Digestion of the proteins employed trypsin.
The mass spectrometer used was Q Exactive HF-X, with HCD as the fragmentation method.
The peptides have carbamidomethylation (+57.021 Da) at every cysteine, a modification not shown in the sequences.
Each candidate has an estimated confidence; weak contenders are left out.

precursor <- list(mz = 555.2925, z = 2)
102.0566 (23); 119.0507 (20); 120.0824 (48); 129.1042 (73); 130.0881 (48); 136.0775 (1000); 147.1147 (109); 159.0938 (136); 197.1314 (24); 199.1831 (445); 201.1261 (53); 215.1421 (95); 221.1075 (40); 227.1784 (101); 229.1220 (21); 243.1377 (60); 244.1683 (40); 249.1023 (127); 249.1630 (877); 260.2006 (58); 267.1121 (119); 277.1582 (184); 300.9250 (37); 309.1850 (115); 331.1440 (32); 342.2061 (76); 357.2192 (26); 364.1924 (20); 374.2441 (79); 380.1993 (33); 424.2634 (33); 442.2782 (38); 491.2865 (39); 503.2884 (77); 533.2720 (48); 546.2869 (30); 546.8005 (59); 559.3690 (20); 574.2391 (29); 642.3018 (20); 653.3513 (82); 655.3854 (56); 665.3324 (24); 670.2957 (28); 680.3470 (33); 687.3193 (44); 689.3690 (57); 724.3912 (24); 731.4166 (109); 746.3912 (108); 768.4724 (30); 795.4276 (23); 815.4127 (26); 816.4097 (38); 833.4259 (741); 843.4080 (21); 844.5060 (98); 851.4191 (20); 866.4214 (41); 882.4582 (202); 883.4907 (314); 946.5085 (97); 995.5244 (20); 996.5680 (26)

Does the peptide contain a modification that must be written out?
No reportable modification.

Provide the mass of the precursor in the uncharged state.
Mass (neutral) 1108.570 Da, computed as (m/z − 1.00728) × 2.

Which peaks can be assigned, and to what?
147.11  y1
260.20  y2
374.24  y3
503.29  y4
689.37  y5
746.39  y6
833.43  y7
946.51  y8
277.16  b2
364.19  b3
129.10  y1-H2O
130.09  y1-NH3
357.22  y3-NH3
815.41  y7-H2O
249.16  a2
546.29  parent-H2O^2
201.13  int LS
331.14  int SGW
102.06  E immonium
136.08  Y immonium
159.09  W immonium

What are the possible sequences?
{"YLSGWENLK": "99%"}
Likely interfering peptide: EHIGDLWIK, 2+, precursor 555.81. Ions: b2 267.11, b3 380.20, y4 559.37, b6 665.33, y6 731.42, y7 844.51, b7 851.42